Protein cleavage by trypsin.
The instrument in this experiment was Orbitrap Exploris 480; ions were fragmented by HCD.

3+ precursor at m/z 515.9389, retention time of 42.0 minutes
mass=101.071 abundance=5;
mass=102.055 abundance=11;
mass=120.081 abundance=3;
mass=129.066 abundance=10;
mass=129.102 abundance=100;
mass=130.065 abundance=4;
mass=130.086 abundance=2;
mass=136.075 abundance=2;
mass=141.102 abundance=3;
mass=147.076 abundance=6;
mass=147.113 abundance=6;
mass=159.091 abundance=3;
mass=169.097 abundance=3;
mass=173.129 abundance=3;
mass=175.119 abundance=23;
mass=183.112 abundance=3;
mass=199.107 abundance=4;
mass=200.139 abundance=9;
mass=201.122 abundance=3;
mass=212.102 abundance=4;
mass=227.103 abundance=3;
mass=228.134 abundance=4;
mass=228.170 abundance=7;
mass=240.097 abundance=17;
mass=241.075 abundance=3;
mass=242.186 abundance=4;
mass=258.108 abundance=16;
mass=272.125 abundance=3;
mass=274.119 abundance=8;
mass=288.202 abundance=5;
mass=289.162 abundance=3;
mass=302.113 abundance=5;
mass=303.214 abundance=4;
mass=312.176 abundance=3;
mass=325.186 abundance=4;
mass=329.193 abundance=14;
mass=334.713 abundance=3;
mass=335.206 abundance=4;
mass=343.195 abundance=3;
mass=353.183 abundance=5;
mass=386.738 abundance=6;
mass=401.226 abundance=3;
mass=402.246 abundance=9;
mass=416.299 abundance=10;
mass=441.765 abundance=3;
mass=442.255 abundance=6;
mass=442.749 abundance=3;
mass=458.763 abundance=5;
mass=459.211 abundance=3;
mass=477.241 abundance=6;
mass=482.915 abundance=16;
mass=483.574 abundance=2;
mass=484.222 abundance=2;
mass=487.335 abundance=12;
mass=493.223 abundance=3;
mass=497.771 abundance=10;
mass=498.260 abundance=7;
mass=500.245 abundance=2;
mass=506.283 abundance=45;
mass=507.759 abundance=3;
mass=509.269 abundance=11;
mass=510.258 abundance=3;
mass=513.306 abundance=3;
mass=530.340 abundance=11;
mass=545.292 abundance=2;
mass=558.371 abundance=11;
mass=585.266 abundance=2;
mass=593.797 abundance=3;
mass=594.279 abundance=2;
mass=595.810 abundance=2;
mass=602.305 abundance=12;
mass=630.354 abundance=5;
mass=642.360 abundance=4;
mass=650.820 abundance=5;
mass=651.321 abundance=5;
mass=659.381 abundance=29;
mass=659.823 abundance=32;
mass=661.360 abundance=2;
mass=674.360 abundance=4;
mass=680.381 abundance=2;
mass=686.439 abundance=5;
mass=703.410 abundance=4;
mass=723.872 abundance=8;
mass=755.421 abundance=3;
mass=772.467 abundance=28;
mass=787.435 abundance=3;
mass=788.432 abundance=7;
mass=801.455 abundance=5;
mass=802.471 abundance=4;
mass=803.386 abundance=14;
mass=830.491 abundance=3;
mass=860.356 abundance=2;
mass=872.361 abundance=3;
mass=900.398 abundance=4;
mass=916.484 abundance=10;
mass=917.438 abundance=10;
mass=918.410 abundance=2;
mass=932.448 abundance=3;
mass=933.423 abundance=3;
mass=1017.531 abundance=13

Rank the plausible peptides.
VKDWTDDQAAKIR (99%)

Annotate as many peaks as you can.
101.071 is imm. Q, 159.091 is imm. W, 175.119 is y1, 200.139 is y3-NH3^2, 228.170 is b2, 288.202 is y2, 325.186 is b3-H2O, 335.206 is y6-NH3^2, 343.195 is b3, 401.226 is y7^2, 416.299 is y3, 482.915 is y12^3, 487.335 is y4, 509.269 is y9^2, 510.258 is precursor-NH3^3, 558.371 is y5, 593.797 is y10-NH3^2, 602.305 is y10^2, 650.820 is y11-H2O^2, 651.321 is y11-H2O^2 isotope, 659.823 is y11^2, 686.439 is y6, 723.872 is y12^2, 801.455 is y7, 916.484 is y8, 1017.531 is y9